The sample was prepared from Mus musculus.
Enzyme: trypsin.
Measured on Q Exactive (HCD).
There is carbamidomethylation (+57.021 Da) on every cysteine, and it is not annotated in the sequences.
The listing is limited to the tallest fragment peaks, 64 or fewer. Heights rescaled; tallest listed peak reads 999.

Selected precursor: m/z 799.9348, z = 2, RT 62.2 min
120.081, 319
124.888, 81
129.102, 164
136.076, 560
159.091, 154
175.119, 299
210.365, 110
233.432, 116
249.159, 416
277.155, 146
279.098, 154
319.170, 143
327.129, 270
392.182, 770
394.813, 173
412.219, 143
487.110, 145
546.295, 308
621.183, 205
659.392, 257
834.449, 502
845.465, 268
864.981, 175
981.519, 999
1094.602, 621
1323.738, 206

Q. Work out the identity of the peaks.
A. y1 = 175.12 | y7 = 834.45 | y8 = 981.52 | y9 = 1094.60 | b2 = 277.16 | b3 = 392.18 | a2 = 249.16 | int. YD = 279.10 | imm F = 120.08 | imm Y = 136.08

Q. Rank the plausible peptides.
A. LYDLLFTNSPFLR
Probability: 0.99
Also possible: none

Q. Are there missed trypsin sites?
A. The peptide contains none.